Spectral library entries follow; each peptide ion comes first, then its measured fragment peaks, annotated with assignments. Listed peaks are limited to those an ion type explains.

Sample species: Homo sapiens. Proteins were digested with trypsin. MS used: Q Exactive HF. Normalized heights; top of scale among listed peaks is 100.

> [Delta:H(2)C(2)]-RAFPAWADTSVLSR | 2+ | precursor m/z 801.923
```text
picco 112.09 int. 13 = imm(R-NH3)
picco 120.08 int. 55 = imm(F)
picco 141.10 int. 25 = internal PA-CO
picco 158.09 int. 13 = y1-NH3
picco 159.09 int. 14 = imm(W)
picco 169.10 int. 16 = internal PA
picco 175.12 int. 84 = y1
picco 183.12 int. 16 = b1
picco 187.07 int. 12 = internal AD
picco 201.12 int. 14 = internal LS
picco 237.14 int. 19 = b2-NH3
picco 358.21 int. 12 = y3-NH3
picco 569.32 int. 11 = b5
picco 662.38 int. 98 = y6
picco 792.92 int. 62 = p-H2O++
picco 793.41 int. 25 = p-NH3++
picco 848.45 int. 21 = y8
picco 941.47 int. 100 = b8
picco 1034.53 int. 18 = y9
picco 1105.55 int. 22 = y10
picco 1129.53 int. 16 = b10
picco 1202.61 int. 68 = y11
picco 1228.61 int. 19 = b11
picco 1420.72 int. 49 = y13
```
Chance of being right: 85%